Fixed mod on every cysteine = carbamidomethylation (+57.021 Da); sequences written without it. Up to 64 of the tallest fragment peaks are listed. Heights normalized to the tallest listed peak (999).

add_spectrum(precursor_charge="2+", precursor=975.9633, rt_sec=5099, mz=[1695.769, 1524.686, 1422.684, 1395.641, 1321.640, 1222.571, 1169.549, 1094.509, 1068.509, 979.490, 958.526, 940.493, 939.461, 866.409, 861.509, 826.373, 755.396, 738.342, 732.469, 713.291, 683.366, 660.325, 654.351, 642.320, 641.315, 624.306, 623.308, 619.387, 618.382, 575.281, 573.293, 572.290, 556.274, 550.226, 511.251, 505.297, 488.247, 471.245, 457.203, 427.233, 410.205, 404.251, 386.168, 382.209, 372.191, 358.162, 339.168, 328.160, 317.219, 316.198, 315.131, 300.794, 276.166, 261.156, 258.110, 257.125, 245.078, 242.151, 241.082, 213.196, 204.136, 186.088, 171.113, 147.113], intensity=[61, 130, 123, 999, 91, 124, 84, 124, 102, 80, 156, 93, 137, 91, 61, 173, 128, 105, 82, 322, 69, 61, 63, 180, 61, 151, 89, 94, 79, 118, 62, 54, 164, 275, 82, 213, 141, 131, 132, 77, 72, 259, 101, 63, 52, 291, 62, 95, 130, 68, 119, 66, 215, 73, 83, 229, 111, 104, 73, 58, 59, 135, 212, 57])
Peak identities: y(1) +K 147.113, y(2) +N 261.156, y(4) +CE 550.226, y(5) +Y 713.291, y(6) +L 826.373, y(7) +L 939.461, y(8) +E 1068.509, y(9) +T 1169.549, y(11) +PE 1395.641, y(12) +E 1524.686, b(2) +VA 171.113, b(3) +A 242.151, b(5) +GQ 427.233, b(6) +E 556.274, y(3)-18 372.191, b(5)-17 410.205, internal AGQ 257.125, internal GQE 315.131, internal AAGQ 328.160, internal AGQE 386.168, internal PETELL 683.366
Possible peptides: {"VAAGQEPETELLYCENK": "99%"}
Mods: only the fixed ones
Chemical formula: C83H131N21O31S
Calculated monoisotopic mass: 1949.9041 Da
Matched intensity: 44%
Backbone bonds with an ion: 12 of 16
Protein match: Adenosine 5'-monophosphoramidase HINT3 (Hint3, Q8K3P7)
Neutral mass: 1949.912 Da
Order not shown by the fragments: V1-A2, G4-Q5, P7-E8, C14-E15

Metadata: This one is from Rattus norvegicus. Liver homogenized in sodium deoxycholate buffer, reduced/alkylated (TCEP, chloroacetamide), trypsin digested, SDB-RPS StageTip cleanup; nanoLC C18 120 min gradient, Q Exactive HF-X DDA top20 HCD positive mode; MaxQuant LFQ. The enzyme used for digestion was trypsin. Tandem mass spectra were obtained by HCD.